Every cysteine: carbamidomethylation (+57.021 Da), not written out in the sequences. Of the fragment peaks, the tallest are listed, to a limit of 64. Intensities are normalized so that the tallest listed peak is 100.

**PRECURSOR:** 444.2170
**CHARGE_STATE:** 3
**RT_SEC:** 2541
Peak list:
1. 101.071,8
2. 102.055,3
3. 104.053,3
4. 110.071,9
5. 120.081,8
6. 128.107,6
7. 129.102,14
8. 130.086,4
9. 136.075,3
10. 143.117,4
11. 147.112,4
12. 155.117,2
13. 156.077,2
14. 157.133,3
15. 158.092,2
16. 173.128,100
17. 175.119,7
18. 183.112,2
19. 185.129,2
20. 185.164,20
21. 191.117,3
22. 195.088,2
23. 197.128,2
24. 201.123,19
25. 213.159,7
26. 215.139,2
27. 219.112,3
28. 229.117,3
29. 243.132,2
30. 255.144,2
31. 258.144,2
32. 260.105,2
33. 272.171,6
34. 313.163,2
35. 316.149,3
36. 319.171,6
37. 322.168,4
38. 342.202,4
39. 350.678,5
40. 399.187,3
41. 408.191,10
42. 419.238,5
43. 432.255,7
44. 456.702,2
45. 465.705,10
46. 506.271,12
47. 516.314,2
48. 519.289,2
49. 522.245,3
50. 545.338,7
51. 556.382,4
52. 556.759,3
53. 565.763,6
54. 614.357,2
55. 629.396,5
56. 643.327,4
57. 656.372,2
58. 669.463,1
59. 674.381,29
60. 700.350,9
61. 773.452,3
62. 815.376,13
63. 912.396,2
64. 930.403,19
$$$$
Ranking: {"TVSLDN[Deamidated]GHSFPR": 0.99}
Monoisotopic mass: 1329.6313 Da
Intensity explained: 61%
Source protein: Sushi domain-containing protein 2 (SUSD2, Q9UGT4)
Residues: 129-140
Protein's organism: Homo sapiens
Observed mass: 1329.629 Da
Order taken from the database: T1-V2
Annotated peaks:
110.071 → imm H
120.081 → imm F
158.092 → y1-NH3
173.128 → a2
175.119 → y1
183.112 → b2-H2O
195.088 → GH internal
201.123 → b2
229.117 → LD internal
255.144 → y2-NH3
272.171 → y2
313.163 → y5-H2O^2
316.149 → SLD internal
322.168 → y5^2
350.678 → y6^2
399.187 → y7-H2O^2
408.191 → y7^2
419.238 → y3
456.702 → b9^2
465.705 → y8^2
506.271 → y4
522.245 → y9^2
556.759 → y10-H2O^2
565.763 → y10^2
643.327 → y5
700.350 → y6
815.376 → y7
912.396 → b9
930.403 → y8

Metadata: Organism of origin: Homo sapiens. Experimental condition: material: lung tissue; clinical group: adjacent non-malignant lung tissue; method: nanoLC-MS/MS, Q Exactive Plus, data-dependent, label-free. Precursors were fragmented using HCD.